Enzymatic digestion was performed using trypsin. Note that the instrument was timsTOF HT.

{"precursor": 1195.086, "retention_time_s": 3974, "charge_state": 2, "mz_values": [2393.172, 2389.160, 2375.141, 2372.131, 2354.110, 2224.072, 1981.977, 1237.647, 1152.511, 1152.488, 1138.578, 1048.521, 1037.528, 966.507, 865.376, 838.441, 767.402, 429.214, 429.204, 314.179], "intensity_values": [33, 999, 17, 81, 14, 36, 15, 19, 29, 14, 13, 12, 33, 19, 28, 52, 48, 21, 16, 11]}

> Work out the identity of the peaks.
m/z 865.376: y7
m/z 1152.511: y9 +TW
m/z 314.179: b3 +KNA
m/z 429.214: b4 +D
m/z 767.402: b7 +PQL
m/z 838.441: b8 +A
m/z 966.507: b9 +Q
m/z 1037.528: b10 +A
m/z 1138.578: b11 +T
m/z 1237.647: b12 +V
m/z 1981.977: b18
m/z 1048.521: b19 2+ +N
m/z 2224.072: b20 +Q
m/z 2389.160: parent

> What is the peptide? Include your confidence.
KNADPQLAQATVTWNQNTNQF
Confidence in the match: high

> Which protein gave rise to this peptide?
Uncharacterized protein (A0A6M4B9K2, Pseudomonas phage), residues 121 to 141.

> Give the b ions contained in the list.
b3, b4, b7, b8, b9, b10, b11, b12, b18, b19 and b20.

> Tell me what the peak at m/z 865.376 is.
It is y7 at m/z 865.376: the last 7 residues (NQNTNQF), charge 1+.